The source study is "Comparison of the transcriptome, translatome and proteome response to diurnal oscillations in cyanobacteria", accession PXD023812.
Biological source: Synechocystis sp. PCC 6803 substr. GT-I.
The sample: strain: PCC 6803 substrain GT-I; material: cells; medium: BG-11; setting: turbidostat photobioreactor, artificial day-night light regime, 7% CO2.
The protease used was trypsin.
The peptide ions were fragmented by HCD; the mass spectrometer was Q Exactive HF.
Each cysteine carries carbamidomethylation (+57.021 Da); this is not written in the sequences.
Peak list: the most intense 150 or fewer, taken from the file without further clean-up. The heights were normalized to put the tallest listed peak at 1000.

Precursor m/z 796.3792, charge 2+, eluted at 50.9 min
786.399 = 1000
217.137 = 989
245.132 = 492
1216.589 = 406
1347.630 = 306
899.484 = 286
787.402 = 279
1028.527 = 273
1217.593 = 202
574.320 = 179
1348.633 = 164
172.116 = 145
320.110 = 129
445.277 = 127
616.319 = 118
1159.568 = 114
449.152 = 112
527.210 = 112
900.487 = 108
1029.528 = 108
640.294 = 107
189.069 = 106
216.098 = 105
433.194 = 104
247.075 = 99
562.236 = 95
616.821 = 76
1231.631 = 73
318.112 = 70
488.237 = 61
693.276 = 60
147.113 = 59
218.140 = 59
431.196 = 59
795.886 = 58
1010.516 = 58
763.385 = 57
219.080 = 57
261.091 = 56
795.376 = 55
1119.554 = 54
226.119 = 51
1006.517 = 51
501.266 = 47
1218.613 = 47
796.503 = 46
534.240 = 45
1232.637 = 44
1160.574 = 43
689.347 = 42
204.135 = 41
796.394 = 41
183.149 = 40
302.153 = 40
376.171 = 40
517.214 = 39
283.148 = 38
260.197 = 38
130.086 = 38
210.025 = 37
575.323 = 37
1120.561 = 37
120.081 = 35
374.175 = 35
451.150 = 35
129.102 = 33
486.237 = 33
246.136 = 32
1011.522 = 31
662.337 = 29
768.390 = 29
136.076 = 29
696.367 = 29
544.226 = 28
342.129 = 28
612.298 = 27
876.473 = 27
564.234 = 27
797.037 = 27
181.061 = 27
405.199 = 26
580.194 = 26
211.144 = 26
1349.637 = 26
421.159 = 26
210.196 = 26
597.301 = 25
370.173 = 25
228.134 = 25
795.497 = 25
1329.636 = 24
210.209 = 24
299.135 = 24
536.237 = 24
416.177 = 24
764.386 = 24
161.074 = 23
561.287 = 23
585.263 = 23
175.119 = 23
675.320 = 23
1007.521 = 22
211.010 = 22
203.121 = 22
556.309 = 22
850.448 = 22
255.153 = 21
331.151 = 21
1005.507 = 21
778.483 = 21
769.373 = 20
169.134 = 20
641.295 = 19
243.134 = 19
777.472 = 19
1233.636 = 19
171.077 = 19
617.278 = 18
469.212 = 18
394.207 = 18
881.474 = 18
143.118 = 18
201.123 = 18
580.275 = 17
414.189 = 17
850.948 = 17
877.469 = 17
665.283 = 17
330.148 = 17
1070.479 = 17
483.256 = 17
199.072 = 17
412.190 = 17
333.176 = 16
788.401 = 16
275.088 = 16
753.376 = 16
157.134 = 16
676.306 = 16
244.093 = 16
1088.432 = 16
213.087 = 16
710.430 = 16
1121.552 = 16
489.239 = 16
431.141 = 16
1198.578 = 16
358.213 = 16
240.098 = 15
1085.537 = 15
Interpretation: MIMGMELPDEGQIK (99%)
Modified residues: none
Elemental formula: C67H114N16O22S3
Theoretical neutral mass: 1590.7456 Da
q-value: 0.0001
Protein match: ABC transporter (slr0864, P73758)
Species: Synechocystis sp.
Peak labels:
- 786.399: y7
- 217.137: a2
- 245.132: b2
- 1216.589: y11
- 1347.630: y12
- 899.484: y8
- 787.402: y7 M+1
- 1028.527: y9
- 1217.593: y11 M+1
- 574.320: y5
- 1348.633: y12 M+1
- 320.110: internal MGM
- 445.277: y4
- 1159.568: y10
- 449.152: internal MGME
- 527.210: internal PDEGQ
- 900.487: y8 M+1
- 1029.528: y9 M+1
- 640.294: internal PDEGQI
- 189.069: internal MG
- 433.194: b4
- 318.112: internal GME
- 693.276: b6
- 147.113: y1
- 218.140: a2 M+1
- 431.196: internal GMEL
- 1010.516: y9-H2O
- 261.091: internal ME
- 1160.574: y10 M+1
- 689.347: y6
- 183.149: internal LP-CO
- 302.153: internal IMG
- 376.171: b3
- 260.197: y2
- 130.086: y1-NH3
- 575.323: y5 M+1
- 374.175: internal MEL
- 129.102: y1-H2O
- 246.136: b2 M+1
- 1011.522: y9-H2O M+1
- 768.390: y7-H2O
- 342.129: internal PDE
- 564.234: b5
- 405.199: a4
- 211.144: internal LP
- 1349.637: y12 M+2
- 536.237: a5
- 161.074: internal MG-CO
- 556.309: y5-H2O
- 769.373: y7-NH3
- 641.295: internal PDEGQI M+1
- 243.134: internal EL
- 881.474: y8-H2O
- 665.283: a6
- 788.401: y7 M+2
- 213.087: internal PD
- 1198.578: y11-H2O